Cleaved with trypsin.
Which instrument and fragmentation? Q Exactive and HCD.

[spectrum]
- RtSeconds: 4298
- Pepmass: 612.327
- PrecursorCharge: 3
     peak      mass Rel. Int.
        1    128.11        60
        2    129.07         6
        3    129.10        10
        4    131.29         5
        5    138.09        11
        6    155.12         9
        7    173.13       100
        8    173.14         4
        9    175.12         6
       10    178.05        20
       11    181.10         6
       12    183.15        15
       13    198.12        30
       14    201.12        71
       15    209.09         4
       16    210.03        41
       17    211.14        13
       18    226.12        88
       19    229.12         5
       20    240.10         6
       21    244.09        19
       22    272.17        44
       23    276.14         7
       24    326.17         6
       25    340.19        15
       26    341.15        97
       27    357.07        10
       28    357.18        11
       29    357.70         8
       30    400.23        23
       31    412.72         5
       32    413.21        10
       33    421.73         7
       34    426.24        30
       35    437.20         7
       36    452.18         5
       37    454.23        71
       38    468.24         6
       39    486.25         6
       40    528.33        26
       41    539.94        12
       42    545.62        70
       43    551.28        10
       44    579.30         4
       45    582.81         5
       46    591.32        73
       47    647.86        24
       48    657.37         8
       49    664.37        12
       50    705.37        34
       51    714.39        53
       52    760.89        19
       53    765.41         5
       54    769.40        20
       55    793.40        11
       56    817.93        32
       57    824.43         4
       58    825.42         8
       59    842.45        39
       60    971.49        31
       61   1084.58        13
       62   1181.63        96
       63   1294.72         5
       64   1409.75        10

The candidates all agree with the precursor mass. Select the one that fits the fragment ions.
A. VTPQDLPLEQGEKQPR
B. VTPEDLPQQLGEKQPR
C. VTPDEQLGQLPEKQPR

A. Number of matched b and y ions: 22 for A, 10 for B and 8 for C.

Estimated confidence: confident
Marked peaks: 175.12 y(1) | 272.17 y(2) | 400.23 y(3) | 528.33 y(4) | 657.37 y(5) | 714.39 y(6) | 357.70 y(6)^2+ | 842.45 y(7) | 421.73 y(7)^2+ | 971.49 y(8) | 486.25 y(8)^2+ | 1084.58 y(9) | 1181.63 y(10) | 591.32 y(10)^2+ | 1294.72 y(11) | 647.86 y(11)^2+ | 1409.75 y(12) | 705.37 y(12)^2+ | 769.40 y(13)^2+ | 817.93 y(14)^2+ | 545.62 y(14)^3+ | 579.30 y(15)^3+ | 201.12 b(2) | 426.24 b(4) | 824.43 y(7)-18 | 825.42 y(7)-17 | 412.72 y(7)-18^2+ | 413.21 y(7)-17^2+ | 760.89 y(13)-17^2+ | 173.13 a(2) | 183.15 internal LP-28 | 198.12 internal PQ-28 | 211.14 internal LP | 226.12 internal PQ | 229.12 internal DL | 244.09 internal QD | 326.17 internal DLP | 340.19 internal PLE | 341.15 internal PQD | 357.18 internal QDL | 454.23 internal PQDL | 468.24 internal PLEQ | 551.28 internal PQDLP | 664.37 internal PQDLPL